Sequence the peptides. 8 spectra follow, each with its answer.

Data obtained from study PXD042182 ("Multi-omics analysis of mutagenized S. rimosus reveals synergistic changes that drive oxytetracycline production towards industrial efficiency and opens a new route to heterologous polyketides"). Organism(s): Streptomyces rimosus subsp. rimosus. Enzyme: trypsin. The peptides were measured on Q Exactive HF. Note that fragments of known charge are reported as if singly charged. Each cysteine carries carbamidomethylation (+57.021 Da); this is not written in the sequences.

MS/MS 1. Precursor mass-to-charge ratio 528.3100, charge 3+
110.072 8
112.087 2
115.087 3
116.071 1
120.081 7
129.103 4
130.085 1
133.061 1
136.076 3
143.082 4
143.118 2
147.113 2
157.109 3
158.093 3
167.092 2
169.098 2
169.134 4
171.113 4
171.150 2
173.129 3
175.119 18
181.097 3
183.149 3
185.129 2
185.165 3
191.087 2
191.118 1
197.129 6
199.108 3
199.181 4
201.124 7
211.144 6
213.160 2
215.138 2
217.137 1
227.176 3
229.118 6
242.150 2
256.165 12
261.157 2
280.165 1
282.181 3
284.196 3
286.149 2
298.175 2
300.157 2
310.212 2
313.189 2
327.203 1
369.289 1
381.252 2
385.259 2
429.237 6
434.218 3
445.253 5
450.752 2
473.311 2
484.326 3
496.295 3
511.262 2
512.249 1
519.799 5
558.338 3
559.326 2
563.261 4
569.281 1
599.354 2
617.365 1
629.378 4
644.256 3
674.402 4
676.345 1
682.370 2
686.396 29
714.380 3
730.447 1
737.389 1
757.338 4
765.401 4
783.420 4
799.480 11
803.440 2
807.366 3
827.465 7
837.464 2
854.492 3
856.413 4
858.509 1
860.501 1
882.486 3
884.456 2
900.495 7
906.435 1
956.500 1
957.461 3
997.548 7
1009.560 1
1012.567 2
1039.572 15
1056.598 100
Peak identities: y1-H2O at 129.103 | y1-NH3 at 130.085 | y1 at 147.113 | b2-NH3 at 169.098 | y2 at 261.157 | b10-NH3++ at 434.218 | y4 at 473.311 | b6 at 496.295 | b10 at 884.456 | b11 at 997.548
Ranking:
  KGGPGVTTADLLVINK 90%
Elemental formula: C70H123N19O22
Theoretical neutral mass: 1581.9090 Da
Precursor error: -0.5 ppm
Stretches of unproven order: K1-V6, T7-D10, V13-I14

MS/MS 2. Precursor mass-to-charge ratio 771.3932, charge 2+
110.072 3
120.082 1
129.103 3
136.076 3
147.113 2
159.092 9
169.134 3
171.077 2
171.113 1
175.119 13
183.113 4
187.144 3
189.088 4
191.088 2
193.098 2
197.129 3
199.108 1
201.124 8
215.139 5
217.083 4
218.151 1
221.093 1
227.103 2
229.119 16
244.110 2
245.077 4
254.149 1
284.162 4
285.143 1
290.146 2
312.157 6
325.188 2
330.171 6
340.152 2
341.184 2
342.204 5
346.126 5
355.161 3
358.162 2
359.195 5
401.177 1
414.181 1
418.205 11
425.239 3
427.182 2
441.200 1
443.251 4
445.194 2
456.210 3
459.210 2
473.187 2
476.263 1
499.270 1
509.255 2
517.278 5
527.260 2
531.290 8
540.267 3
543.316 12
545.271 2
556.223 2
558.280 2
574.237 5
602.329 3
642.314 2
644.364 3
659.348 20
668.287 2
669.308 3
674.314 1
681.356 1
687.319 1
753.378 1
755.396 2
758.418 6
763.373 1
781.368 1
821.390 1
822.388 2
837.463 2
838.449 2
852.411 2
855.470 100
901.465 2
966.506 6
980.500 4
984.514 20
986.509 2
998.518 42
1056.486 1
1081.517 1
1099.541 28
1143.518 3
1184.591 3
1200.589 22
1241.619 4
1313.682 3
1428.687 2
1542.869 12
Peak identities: internal PV-CO at 169.134 | internal IG at 171.113 | y1 at 175.119 | internal LT-CO at 187.144 | internal TD-CO at 189.088 | internal PV at 197.129 | internal EP-CO at 199.108 | a2 at 201.124 | internal LT at 215.139 | internal TD at 217.083 | internal EP at 227.103 | b2 at 229.119 | internal DE at 245.077 | internal PVG at 254.149 | y2 at 290.146 | internal PVGA at 325.188 | b3 at 342.204 | internal TDE at 346.126 | y4-NH3 at 401.177 | y4 at 418.205 | b4-H2O at 425.239 | internal DEPV at 441.200 | b4 at 443.251 | internal DLTD at 445.194 | internal LTDE at 459.210 | y5 at 531.290 | b5-H2O at 540.267 | b5 at 558.280 | y6 at 602.329 | y7 at 659.348 | b6-H2O at 669.308 | b6 at 687.319 | y8 at 758.418 | y9-H2O at 837.463 | y9-NH3 at 838.449 | y9 at 855.470 | y10-H2O at 966.506 | y10 at 984.514 | y11 at 1099.541 | y12 at 1200.589 | y13 at 1313.682
Ranking:
  LDLTDEPVGAIGADR 99%
Elemental formula: C65H108N18O25
Theoretical neutral mass: 1540.7733 Da
Precursor error: -0.9 ppm
Stretches of unproven order: L1-D2, G12-A13

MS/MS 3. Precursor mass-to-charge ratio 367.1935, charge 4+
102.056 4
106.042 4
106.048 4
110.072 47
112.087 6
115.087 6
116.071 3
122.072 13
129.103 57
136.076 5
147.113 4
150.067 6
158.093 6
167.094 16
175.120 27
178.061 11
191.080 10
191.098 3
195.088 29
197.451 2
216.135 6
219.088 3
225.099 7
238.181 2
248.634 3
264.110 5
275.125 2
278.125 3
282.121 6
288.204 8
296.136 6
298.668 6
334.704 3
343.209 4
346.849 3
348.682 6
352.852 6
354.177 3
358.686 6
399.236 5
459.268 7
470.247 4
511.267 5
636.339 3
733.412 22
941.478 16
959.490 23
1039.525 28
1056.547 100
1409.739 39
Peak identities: E immonium at 102.056 | H immonium at 110.072 | R-NH3 immonium at 112.087 | y1-NH3 at 158.093 | a2 at 167.094 | y1 at 175.120 | b2 at 195.088 | internal SK at 216.135 | internal HS at 225.099 | b3-H2O at 264.110 | b3 at 282.121 | y2 at 288.204 | y8+++ at 352.852 | y3-NH3 at 399.236 | y11+++ at 470.247 | y10++ at 636.339 | y7-H2O at 941.478 | y7 at 959.490 | y8-NH3 at 1039.525 | y8 at 1056.547
Ranking:
  GHSKPEREEQLR 99%
Elemental formula: C60H100N22O21
Theoretical neutral mass: 1464.7433 Da
Precursor error: +1.1 ppm
Stretches of unproven order: E6-Q10

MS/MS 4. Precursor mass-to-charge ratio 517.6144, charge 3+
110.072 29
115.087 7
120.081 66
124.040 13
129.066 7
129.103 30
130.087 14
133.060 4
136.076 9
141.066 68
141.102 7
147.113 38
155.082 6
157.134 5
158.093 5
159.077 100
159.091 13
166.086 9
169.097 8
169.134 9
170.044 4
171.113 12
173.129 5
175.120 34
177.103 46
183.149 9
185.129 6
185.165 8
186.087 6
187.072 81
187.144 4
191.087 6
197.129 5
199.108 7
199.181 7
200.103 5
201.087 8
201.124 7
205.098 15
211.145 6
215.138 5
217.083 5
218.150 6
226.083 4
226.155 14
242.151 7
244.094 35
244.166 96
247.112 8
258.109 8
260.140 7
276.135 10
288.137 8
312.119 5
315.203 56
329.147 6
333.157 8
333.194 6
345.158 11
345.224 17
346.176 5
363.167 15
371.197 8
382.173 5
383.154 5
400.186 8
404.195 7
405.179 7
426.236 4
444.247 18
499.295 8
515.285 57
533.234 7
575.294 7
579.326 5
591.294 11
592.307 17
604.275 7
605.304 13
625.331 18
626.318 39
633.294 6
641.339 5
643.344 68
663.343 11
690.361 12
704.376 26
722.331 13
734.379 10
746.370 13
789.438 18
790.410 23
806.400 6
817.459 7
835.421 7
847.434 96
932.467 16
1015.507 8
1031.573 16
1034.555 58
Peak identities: Y immonium at 136.076 | y1-NH3 at 158.093 | y1 at 175.120 | y3-NH3 at 346.176 | y6 at 592.307 | b5 at 605.304 | y7 at 663.343 | b6 at 704.376 | y8 at 734.379 | b7 at 817.459
Ranking:
  RYDAVVIAAGATTSR 90%
Elemental formula: C66H111N21O22
Theoretical neutral mass: 1549.8213 Da
Precursor error: +0.1 ppm
Stretches of unproven order: R1-V5, G10-S14

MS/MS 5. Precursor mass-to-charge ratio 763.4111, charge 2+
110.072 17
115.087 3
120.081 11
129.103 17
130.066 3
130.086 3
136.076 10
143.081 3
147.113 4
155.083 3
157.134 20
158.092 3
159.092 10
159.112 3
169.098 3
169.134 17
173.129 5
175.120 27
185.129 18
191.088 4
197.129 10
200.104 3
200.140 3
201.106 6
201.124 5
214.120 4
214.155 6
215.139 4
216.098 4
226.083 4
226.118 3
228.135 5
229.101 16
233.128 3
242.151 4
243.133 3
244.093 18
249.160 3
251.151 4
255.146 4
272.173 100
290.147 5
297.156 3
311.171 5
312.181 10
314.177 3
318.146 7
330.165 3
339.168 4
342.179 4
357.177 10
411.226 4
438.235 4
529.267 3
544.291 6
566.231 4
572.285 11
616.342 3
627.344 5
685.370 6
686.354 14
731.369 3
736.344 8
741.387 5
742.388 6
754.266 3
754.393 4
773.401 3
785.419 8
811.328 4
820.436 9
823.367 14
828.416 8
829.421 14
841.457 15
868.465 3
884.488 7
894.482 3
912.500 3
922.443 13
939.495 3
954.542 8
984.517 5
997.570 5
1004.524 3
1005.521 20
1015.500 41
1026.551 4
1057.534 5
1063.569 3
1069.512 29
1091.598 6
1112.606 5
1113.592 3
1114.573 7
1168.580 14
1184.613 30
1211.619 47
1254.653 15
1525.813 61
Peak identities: H immonium at 110.072 | F immonium at 120.081 | y1-NH3 at 158.092 | y1 at 175.120 | internal LGG at 228.135 | y2-NH3 at 255.146 | y2 at 272.173 | b3-H2O at 318.146 | internal GGLN at 342.179 | a5 at 544.291 | b5 at 572.285 | b6 at 685.370 | b7 at 742.388 | y8 at 841.457 | b9-H2O at 894.482 | b9 at 912.500 | y9 at 954.542 | y10 at 1091.598 | b12 at 1254.653 | prec at 1525.813
Ranking:
  FSTVHLGGLNLDPR 99%
Elemental formula: C68H108N20O20
Theoretical neutral mass: 1524.8049 Da
Precursor error: +1.8 ppm
Stretches of unproven order: F1-V4, G8-L9, N10-D12

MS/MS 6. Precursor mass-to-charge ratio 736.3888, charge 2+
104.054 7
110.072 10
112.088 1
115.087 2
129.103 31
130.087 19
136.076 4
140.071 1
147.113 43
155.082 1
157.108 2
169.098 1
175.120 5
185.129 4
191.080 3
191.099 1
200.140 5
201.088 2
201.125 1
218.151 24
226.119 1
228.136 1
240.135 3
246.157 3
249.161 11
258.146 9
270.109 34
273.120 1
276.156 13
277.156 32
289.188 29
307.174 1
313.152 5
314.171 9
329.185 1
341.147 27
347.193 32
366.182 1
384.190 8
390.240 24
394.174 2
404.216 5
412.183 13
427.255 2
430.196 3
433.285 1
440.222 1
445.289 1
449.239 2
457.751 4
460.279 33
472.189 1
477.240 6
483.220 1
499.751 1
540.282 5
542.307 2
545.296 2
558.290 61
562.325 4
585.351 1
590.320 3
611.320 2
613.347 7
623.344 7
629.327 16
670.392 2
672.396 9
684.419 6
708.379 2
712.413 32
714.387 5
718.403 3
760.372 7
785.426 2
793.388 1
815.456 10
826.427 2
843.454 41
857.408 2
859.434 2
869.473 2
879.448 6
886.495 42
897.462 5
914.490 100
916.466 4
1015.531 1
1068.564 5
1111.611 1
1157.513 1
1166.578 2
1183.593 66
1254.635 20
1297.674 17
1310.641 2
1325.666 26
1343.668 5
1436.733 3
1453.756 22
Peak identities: M immonium at 104.054 | R-NH3 immonium at 112.088 | y1-H2O at 129.103 | y1-NH3 at 130.087 | y1 at 147.113 | internal PG at 155.082 | internal AP at 169.098 | y2-H2O at 200.140 | y2-NH3 at 201.125 | y2 at 218.151 | internal APG at 226.119 | internal PGD at 270.109 | internal TGN at 273.120 | y3 at 289.188 | internal APGD at 341.147 | y4 at 404.216 | internal PGDAA at 412.183 | b9-NH3++ at 449.239 | b9++ at 457.751 | y6-H2O at 540.282 | b5 at 542.307 | y6 at 558.290 | a6 at 585.351 | y7-H2O at 611.320 | b6 at 613.347 | y7 at 629.327 | a7 at 684.419 | b7 at 712.413 | y8 at 760.372 | a8 at 815.456 | b8-NH3 at 826.427 | b8 at 843.454 | y9 at 859.434 | a9 at 886.495 | b9-NH3 at 897.462 | b9 at 914.490 | b11 at 1068.564 | b12 at 1183.593 | b13 at 1254.635 | a14 at 1297.674 | b14 at 1325.666
Ranking:
  RLTGNAVMAPGDAAK 99%
Elemental formula: C61H106N20O20S
Theoretical neutral mass: 1470.7613 Da
Precursor error: +1.2 ppm
Stretches of unproven order: R1-N5, P10-G11

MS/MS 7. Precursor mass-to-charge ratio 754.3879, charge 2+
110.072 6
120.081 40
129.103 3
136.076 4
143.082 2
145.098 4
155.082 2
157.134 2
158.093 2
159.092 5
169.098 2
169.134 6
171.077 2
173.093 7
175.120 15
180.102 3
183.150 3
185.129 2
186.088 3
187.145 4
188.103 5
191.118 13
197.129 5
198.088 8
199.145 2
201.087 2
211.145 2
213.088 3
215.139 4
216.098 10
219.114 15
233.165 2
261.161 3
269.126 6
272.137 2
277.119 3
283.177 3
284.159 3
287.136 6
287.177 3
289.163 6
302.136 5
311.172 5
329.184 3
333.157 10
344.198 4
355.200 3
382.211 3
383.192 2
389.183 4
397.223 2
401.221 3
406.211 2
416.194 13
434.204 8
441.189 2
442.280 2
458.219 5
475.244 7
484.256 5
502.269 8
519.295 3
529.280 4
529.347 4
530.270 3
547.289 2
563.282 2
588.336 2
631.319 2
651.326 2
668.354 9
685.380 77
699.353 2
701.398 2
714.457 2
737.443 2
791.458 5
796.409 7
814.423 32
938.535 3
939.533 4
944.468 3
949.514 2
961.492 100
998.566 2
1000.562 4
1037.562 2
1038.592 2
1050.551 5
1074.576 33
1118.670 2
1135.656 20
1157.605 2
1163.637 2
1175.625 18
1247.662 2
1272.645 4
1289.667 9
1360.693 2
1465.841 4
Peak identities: F immonium at 120.081 | y1-NH3 at 158.093 | W immonium at 159.092 | y1 at 175.120 | internal PL-CO at 183.150 | internal AN at 186.088 | internal TL-CO at 187.145 | internal NT-CO at 188.103 | a2 at 191.118 | internal TL-H2O at 197.129 | internal NT-H2O at 198.088 | internal PL at 211.145 | internal TL at 215.139 | internal NT at 216.098 | b2 at 219.114 | internal LF-CO at 233.165 | internal LF at 261.161 | internal ANT-H2O at 269.126 | y2-NH3 at 272.137 | internal FE at 277.119 | internal ANT at 287.136 | y2 at 289.163 | internal NTL-H2O at 311.172 | internal NTL at 329.184 | b3 at 333.157 | internal PLW at 397.223 | a4 at 406.211 | b4-H2O at 416.194 | b4 at 434.204 | y3-NH3 at 458.219 | y3 at 475.244 | a5 at 519.295 | b5-H2O at 529.280 | b5 at 547.289 | y5-NH3 at 668.354 | y5 at 685.380 | y6-H2O at 796.409 | y6 at 814.423 | y7-NH3 at 944.468 | y7 at 961.492 | y8 at 1074.576 | y9-H2O at 1157.605 | y9 at 1175.625 | y10-NH3 at 1272.645 | y10 at 1289.667 | y11 at 1360.693
Ranking:
  FANTLFEPLWNR 99%
Elemental formula: C72H102N18O18
Theoretical neutral mass: 1506.7619 Da
Precursor error: -0.5 ppm
Stretches of unproven order: P8-L9

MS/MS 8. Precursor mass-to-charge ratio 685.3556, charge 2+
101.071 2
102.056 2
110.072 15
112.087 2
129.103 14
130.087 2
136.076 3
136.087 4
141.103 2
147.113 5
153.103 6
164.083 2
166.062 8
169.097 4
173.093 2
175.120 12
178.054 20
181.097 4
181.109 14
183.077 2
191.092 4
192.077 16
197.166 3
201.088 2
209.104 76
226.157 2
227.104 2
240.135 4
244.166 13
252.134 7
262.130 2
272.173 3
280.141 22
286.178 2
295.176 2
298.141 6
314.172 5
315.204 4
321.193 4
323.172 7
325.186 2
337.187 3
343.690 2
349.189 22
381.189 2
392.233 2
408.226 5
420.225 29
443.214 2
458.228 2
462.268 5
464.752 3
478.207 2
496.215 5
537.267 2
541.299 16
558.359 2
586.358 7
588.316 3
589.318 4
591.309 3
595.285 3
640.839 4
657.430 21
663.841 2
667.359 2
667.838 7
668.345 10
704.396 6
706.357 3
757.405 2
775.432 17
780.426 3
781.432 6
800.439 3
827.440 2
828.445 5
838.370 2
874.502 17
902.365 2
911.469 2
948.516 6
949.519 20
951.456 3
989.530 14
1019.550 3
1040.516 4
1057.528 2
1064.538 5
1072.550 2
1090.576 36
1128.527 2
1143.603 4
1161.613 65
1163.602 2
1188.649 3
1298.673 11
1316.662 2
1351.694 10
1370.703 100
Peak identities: E immonium at 102.056 | H immonium at 110.072 | R-NH3 immonium at 112.087 | internal AT at 173.093 | y1 at 175.120 | a2 at 181.109 | b2-H2O at 191.092 | b2 at 209.104 | b3-H2O at 262.130 | b3 at 280.141 | internal ALE at 314.172 | b4 at 381.189 | y4 at 462.268 | b5-H2O at 478.207 | b5 at 496.215 | y5 at 591.309 | b6 at 595.285 | y12-H2O++ at 640.839 | y6 at 704.396 | y7 at 775.432 | y8 at 874.502 | y9 at 989.530 | y10 at 1090.576 | y11-H2O at 1143.603 | y11 at 1161.613 | y12 at 1298.673
Ranking:
  AHATDVALEVTSR 99%
Elemental formula: C57H96N18O21
Theoretical neutral mass: 1368.6997 Da
Precursor error: -2.3 ppm
Stretches of unproven order: V10-S12